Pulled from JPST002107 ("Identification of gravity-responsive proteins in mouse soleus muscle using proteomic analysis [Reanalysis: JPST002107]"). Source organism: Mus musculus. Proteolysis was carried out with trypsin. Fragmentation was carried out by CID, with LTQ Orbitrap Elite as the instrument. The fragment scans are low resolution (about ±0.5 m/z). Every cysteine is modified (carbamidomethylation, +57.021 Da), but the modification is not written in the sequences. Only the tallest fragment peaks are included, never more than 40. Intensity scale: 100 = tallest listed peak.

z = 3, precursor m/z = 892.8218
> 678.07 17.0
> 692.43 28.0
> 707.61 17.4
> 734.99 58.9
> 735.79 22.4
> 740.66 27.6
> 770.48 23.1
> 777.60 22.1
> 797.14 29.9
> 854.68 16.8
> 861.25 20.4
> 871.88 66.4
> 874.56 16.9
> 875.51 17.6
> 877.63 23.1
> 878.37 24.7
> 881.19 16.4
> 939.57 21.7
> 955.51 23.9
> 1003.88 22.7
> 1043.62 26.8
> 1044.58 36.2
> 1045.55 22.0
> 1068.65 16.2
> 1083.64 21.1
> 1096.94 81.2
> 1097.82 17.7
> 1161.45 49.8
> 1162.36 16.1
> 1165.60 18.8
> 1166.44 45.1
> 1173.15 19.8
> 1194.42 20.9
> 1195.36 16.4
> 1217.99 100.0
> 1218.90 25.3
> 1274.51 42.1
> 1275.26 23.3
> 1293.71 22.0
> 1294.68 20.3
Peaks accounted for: 955.51 [y8], 1083.64 [y9], 1293.71 [y11], 939.57 [y16++], 1068.65 [y18++], 1096.94 [y19++], 1161.45 [y20++], 1217.99 [y21++], 1274.51 [y22++], 692.43 [b12++], 1294.68 [y11 iso1]
Matches:
1. KLLEGEESRIN(deam)LPIQTFSALNFR (confidence 0.85)
PTMs: deamidation on N11
Formula: C120H194N32O37
Calculated monoisotopic mass: 2675.4283 Da
Precursor mass error: +5.7 ppm
Intensity explained: 37%
Protein match: Desmin (Des, P31001)
Position in protein: 406-428
Taxon: Mus musculus